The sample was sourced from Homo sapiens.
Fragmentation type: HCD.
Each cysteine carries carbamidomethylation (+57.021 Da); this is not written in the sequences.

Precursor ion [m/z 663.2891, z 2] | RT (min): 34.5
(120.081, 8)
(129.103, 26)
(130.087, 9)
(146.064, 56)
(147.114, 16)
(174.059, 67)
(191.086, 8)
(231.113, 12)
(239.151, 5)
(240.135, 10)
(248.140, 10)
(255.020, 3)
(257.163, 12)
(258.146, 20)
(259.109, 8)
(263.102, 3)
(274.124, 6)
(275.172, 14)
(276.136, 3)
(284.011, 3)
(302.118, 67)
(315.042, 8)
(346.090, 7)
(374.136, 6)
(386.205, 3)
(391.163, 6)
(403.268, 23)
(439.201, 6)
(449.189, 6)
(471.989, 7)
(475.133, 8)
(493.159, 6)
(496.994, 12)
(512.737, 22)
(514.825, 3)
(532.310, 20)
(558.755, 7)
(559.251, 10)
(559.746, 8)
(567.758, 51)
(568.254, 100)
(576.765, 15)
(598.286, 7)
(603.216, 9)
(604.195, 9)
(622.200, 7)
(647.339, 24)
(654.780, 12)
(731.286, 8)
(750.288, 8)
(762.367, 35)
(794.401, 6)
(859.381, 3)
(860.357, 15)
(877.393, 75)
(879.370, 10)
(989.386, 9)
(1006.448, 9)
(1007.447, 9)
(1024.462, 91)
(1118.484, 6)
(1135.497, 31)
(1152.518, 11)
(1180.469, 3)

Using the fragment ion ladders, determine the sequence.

Precursor at m/z 663.2891 and 2+, hence neutral mass 1324.564 Da.

From the C-terminus, the y series, with water plus one proton (19.018) as its origin:
y1 147.114: +128.096 = K
y2 275.172: +128.058 = Q
y3 403.268: +128.096 = K
y4 532.310: +129.042 = E
y5 647.339: +115.029 = D
y6 762.367: +115.028 = D
y7 877.393: +115.026 = D
y8 1024.462: +147.069 = F
y9 1152.518: +128.056 = Q
From the final y ion to the whole peptide (MH+): 173.05 = M with the terminal +42.01

Start at 1.007 (a proton) and follow the b series from the N-terminus:
b1 174.059: +173.052 = M with the terminal +42.01
b2 302.118: +128.059 = Q
b3 449.189: +147.071 = F

Record: peptide [Acetyl]-MQFDDDEKQK, matched; mass 1324.561 Da, calculated.

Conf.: high, 99%
Ion assignments: y1 at 147.114, y2 at 275.172, y3 at 403.268, y4 at 532.310, y5 at 647.339, y6 at 762.367, y7 at 877.393, y7²⁺ at 439.201, y8 at 1024.462, y8²⁺ at 512.737, y9 at 1152.518, y9²⁺ at 576.765, b1 at 174.059, b2 at 302.118, b3 at 449.189, y1-H2O at 129.103, y1-NH3 at 130.087, y2-H2O at 257.163, y2-NH3 at 258.146, y7-H2O at 859.381, y8-H2O at 1006.448, y9-NH3 at 1135.497, y9-H2O²⁺ at 567.758, y9-NH3²⁺ at 568.254, a1 at 146.064, a2 at 274.124, prec-NH3²⁺ at 654.780, internal QF-CO at 248.140, internal FD at 263.102, internal QF at 276.136, internal DDD at 346.090, internal EKQ at 386.205, internal QFD at 391.163, internal DDDE at 475.133, internal FDDD at 493.159, imm. F at 120.081, y8-H2O M+1 at 1007.447